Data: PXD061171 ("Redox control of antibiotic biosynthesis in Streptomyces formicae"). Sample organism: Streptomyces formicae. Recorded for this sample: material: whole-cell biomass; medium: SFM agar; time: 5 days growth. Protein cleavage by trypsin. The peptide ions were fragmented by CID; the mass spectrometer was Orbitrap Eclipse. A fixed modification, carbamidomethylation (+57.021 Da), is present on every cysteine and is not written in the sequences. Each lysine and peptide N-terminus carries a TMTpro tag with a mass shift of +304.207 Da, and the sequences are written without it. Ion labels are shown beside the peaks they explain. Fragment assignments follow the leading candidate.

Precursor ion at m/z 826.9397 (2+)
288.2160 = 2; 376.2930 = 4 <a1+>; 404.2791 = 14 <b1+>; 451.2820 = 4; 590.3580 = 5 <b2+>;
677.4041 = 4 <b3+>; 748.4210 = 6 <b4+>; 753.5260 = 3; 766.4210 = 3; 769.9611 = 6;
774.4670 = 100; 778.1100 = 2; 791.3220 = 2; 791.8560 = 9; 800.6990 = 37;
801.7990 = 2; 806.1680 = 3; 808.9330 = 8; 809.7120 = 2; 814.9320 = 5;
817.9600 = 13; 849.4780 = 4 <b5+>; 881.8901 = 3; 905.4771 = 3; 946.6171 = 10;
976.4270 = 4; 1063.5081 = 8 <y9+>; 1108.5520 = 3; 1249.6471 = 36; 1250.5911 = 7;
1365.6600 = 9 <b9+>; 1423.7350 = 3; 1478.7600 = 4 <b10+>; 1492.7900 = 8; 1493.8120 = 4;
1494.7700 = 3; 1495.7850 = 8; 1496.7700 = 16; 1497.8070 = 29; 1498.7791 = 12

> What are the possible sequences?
{"VWSATSWNELR": "99%"}

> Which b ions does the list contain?
b1, b2, b3, b4, b5, b9 and b10.